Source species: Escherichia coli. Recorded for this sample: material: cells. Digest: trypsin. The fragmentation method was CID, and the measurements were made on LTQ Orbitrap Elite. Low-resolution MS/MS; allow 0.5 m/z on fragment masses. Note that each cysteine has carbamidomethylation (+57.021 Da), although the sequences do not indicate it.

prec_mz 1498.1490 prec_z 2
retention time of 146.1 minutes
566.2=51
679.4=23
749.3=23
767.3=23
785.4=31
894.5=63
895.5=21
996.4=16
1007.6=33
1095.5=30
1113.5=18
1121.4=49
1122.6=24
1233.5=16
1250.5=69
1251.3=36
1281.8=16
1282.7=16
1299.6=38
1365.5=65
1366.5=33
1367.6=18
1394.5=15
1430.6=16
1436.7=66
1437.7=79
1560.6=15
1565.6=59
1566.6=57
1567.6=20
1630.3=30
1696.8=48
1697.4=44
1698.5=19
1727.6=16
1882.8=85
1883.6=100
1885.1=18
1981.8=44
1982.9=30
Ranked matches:
1. GGPDGGDGGDGGDVWMEADENLNTLIDYR 90%
Monoisotopic mass: 2994.2574 Da
Bonds covered: 13 of 28
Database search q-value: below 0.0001
Source protein: GTPase Obg (obg, Q8X9K7)
Protein positions: 32-60
Protein's organism: Escherichia coli
Observed mass: 2994.283 Da
Stretches of unproven order: G1-D10, G11-D13, N23-T24, I26-R29
Peak assignments:
y15 isotope	1883.6
y15	1882.8
y10	1250.5
y12	1436.7
y11	1365.5
y7	894.5
y13	1565.6
y13 isotope	1566.6
y4	566.2
y9	1121.4
y14	1696.8
y16	1981.8
b15	1299.6
y8	1007.6
y11 isotope	1366.5
b10	785.4
b18	1630.3
y16 isotope	1982.9
y9 isotope	1122.6
y5	679.4
b10-H2O	767.3
y7 isotope	895.5
b14	1113.5
b13-H2O	996.4
y10-NH3	1233.5
b16	1430.6
b19-H2O	1727.6